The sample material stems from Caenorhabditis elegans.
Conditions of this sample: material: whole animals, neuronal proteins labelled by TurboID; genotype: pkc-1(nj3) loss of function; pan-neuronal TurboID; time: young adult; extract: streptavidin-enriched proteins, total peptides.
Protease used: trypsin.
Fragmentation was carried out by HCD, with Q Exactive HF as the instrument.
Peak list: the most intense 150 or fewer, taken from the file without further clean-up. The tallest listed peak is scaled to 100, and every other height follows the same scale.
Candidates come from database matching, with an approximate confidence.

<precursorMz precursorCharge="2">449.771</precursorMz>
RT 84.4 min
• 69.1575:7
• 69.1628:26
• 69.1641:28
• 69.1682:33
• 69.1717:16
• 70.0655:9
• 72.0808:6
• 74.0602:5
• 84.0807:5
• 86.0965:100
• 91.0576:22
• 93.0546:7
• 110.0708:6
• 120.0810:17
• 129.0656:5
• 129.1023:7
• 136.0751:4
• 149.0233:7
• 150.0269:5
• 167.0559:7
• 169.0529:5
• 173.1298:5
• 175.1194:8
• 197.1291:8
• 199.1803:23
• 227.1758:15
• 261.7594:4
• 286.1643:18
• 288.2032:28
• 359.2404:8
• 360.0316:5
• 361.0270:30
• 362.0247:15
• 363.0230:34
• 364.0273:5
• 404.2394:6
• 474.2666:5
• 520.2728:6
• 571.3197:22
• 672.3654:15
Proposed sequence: ILTPDALR - 99%
Mods: none; Monoisotopic mass: 897.5284 Da; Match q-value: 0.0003; Neutral mass: 897.527 Da
Peaks accounted for: 175.12 -> y1, 288.20 -> y2, 359.24 -> y3, 474.27 -> y4, 571.32 -> y5, 286.16 -> y5 2+, 672.37 -> y6, 227.18 -> b2, 199.18 -> a2, 70.07 -> imm P, 74.06 -> imm T, 86.10 -> imm L/I